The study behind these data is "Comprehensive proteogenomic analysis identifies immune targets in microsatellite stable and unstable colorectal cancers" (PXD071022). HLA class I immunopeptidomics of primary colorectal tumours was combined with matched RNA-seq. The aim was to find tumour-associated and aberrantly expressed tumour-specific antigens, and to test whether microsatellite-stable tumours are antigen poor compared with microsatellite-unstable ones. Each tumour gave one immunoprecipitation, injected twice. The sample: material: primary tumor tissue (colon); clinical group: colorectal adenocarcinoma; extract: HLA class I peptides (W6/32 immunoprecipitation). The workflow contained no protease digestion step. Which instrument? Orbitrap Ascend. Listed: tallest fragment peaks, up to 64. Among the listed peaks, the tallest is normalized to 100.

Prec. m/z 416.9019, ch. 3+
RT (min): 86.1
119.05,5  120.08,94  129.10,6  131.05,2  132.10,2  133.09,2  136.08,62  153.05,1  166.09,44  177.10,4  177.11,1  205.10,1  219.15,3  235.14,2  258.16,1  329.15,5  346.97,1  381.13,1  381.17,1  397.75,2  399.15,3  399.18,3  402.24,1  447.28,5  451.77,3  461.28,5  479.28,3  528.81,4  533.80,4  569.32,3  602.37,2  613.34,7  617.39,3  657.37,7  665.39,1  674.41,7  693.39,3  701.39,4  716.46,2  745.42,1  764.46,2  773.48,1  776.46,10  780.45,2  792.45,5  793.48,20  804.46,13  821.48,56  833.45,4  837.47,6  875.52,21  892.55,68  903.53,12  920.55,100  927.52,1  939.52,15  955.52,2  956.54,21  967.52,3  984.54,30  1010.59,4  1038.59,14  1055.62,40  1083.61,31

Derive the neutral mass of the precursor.
1247.684 Da, found by subtracting 1.00728 from the m/z and multiplying the difference by 3.

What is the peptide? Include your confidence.
KKRGFGFVYF (prob. 0.99)

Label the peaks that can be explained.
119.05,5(unassigned)  120.08,94(immonium F)  129.10,6(b2 2+)  131.05,2(unassigned)  132.10,2(unassigned)  133.09,2(unassigned)  136.08,62(immonium Y)  153.05,1(unassigned)  166.09,44(y1)  177.10,4(int GF-CO)  177.11,1(unassigned)  205.10,1(int GF)  219.15,3(unassigned)  235.14,2(unassigned)  258.16,1(unassigned)  329.15,5(y2)  346.97,1(unassigned)  381.13,1(unassigned)  381.17,1(unassigned)  397.75,2(unassigned)  399.15,3(unassigned)  399.18,3(unassigned)  402.24,1(b7-H2O 2+)  447.28,5(unassigned)  451.77,3(b8-H2O 2+)  461.28,5(unassigned)  479.28,3(unassigned)  528.81,4(unassigned)  533.80,4(b9-NH3 2+)  569.32,3(unassigned)  602.37,2(unassigned)  613.34,7(unassigned)  617.39,3(b5)  657.37,7(unassigned)  665.39,1(unassigned)  674.41,7(b6)  693.39,3(unassigned)  701.39,4(unassigned)  716.46,2(unassigned)  745.42,1(unassigned)  764.46,2(unassigned)  773.48,1(unassigned)  776.46,10(unassigned)  780.45,2(unassigned)  792.45,5(unassigned)  793.48,20(a7)  804.46,13(b7-NH3)  821.48,56(b7)  833.45,4(unassigned)  837.47,6(unassigned)  875.52,21(unassigned)  892.55,68(a8)  903.53,12(b8-NH3)  920.55,100(b8)  927.52,1(unassigned)  939.52,15(unassigned)  955.52,2(unassigned)  956.54,21(unassigned)  967.52,3(unassigned)  984.54,30(unassigned)  1010.59,4(unassigned)  1038.59,14(unassigned)  1055.62,40(a9)  1083.61,31(b9)

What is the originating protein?
Heterogeneous nuclear ribonucleoprotein A0 (HNRNPA0, Q13151), residues 137 to 146.

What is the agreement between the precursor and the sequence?
From the calculated m/z, 416.9011, an error of +1.9 ppm follows.